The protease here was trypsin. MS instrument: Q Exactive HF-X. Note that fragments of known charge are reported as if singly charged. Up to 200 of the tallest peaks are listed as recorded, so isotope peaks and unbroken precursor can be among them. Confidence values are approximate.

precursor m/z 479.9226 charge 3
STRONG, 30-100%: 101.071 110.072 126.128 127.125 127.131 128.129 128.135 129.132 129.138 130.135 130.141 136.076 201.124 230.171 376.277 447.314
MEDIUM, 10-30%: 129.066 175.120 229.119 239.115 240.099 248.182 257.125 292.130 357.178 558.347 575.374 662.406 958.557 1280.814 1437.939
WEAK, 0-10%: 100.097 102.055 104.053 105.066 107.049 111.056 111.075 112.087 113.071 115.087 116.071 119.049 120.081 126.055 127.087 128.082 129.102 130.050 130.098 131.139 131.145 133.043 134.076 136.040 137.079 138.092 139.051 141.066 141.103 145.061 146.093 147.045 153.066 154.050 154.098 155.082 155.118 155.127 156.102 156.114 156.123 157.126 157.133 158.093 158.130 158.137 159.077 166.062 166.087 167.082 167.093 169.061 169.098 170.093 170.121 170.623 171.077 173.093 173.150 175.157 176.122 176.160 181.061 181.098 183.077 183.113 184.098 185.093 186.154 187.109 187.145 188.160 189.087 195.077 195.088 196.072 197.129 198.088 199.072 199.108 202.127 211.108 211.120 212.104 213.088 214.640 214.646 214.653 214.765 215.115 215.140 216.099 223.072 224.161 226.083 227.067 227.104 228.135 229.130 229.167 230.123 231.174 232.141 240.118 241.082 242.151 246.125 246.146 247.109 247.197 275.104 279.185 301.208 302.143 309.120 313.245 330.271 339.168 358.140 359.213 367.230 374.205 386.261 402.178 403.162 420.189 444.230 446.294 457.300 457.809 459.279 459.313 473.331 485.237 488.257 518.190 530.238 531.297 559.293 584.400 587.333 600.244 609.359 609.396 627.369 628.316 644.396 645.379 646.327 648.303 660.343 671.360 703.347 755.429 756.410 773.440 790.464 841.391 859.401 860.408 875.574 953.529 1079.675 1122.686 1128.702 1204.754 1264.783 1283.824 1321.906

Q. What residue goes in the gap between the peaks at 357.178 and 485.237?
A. Gap: 128.059 | Match: glutamine (Q) | Residue mass: 128.059

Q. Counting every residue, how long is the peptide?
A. A total of 10 residues.

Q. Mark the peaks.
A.
376.28  y_1
447.31  y_2
224.16  y_2(2+)
575.37  y_3
662.41  y_4
790.46  y_5
953.53  y_6
229.12  b_2
357.18  b_3
485.24  b_4
648.30  b_5
558.35  y_3-NH3
644.40  y_4-H2O
645.38  y_4-NH3
773.44  y_5-NH3
211.11  b_2-H2O
339.17  b_3-H2O
201.12  a_2
198.09  int(QS-H2O)
216.10  int(QS)
229.13  int(QQ-CO)
242.15  int(LQ)
257.13  int(QQ)
292.13  int(QY)
420.19  int(QQY)
101.07  Q immonium
136.08  Y immonium
230.17  tag ion
126.13  tag reporter
127.13  tag reporter
127.13  tag reporter
128.13  tag reporter
128.14  tag reporter
129.13  tag reporter
129.14  tag reporter
130.14  tag reporter
130.14  tag reporter
131.14  tag reporter
131.15  tag reporter
137.08  Y immonium iso1
202.13  a_2 iso1
230.12  b_2 iso1
231.17  tag ion iso1

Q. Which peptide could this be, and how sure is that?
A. DLQQYQSQAK[TMT6plex], 0.99

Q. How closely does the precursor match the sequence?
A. The calculated m/z is 479.9227, so the error is -0.2 ppm.

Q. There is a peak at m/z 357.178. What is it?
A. The peak at m/z 357.178 is the ion b_3, which here means the first 3 residues (DLQ), charge 1+.